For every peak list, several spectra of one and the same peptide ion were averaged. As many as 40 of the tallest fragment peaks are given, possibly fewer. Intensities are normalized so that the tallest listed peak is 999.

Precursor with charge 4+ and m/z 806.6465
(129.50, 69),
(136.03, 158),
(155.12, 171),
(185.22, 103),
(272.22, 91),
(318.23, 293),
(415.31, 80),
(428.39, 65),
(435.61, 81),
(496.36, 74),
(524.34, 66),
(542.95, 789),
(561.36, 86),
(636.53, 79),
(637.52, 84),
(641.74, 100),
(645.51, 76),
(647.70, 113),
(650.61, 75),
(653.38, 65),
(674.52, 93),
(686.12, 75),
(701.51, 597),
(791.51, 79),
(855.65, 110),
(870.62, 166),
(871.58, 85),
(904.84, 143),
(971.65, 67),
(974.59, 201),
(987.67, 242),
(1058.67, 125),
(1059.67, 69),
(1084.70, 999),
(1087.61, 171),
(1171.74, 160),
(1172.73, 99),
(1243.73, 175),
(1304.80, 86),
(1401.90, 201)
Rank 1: EQEHEKEEDYVSIDAHILSTPVIADIDK (good, 90%)
Modifications: none
Chemical formula: C140H219N35O52
Residues whose order the peaks leave open: E1-H4, K6-Y10, S12-H16, P21-V22, A24-K28
Ions assigned: 136.03 Imm-Y, 496.36 a4, 524.34 b4, 561.36 y5, 636.53 y18^3, 647.70 b16^3, 653.38 b5, 674.52 y6, 870.62 y8, 871.58 y8 M+1, 904.84 y17^2, 971.65 y9, 1058.67 y10, 1059.67 y10 M+1, 1171.74 y11, 1172.73 y11 M+1

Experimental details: Sample source (organism): Zea mays. The method of fragmentation was HCD. Fragments were measured at unit resolution, so match them within 0.5 m/z.